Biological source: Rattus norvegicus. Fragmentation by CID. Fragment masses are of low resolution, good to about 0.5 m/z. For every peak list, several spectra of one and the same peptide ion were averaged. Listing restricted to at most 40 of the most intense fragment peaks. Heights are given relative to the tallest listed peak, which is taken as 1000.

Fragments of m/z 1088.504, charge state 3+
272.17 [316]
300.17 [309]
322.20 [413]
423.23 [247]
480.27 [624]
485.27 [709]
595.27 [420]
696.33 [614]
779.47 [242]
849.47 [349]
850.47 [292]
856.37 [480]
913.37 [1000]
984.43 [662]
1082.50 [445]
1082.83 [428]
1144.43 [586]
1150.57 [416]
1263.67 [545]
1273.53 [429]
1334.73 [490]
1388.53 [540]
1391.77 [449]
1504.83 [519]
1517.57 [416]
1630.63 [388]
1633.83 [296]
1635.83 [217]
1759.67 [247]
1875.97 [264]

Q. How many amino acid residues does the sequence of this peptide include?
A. The peptide is 30 residues long.

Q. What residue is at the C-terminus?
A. Arginine (R).

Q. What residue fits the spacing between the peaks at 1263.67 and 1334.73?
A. Spacing 71.06 -> alanine (A), residue mass 71.04.

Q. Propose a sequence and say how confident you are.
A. WIGQPPGLSDVLAGLELEDEC[+57.0215]AGC[+57.0215]TDGTFR
Confidence: secure
Alternative assignments: none

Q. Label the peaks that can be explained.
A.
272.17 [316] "a2"
300.17 [309] "b2"
322.20 [413] "y2"
423.23 [247] "y3"
480.27 [624] "y4"
485.27 [709] "b4"
595.27 [420] "y5"
696.33 [614] "y6"
779.47 [242] "unknown"
849.47 [349] "b8"
850.47 [292] "unknown"
856.37 [480] "y7"
913.37 [1000] "y8"
984.43 [662] "y9"
1082.50 [445] "p-H2O^3"
1082.83 [428] "unknown"
1144.43 [586] "y10"
1150.57 [416] "b11"
1263.67 [545] "b12"
1273.53 [429] "y11"
1334.73 [490] "b13"
1388.53 [540] "y12"
1391.77 [449] "b14"
1504.83 [519] "b15"
1517.57 [416] "y13"
1630.63 [388] "y14"
1633.83 [296] "b16"
1635.83 [217] "unknown"
1759.67 [247] "y15"
1875.97 [264] "b18"

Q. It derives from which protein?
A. Ubiquitin carboxyl-terminal hydrolase CYLD (Cyld, Q66H62), residues 487 to 516.

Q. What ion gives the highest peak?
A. You are looking at y8 at m/z 913.37, which corresponds to the last 8 residues (GCTDGTFR), charge 1+.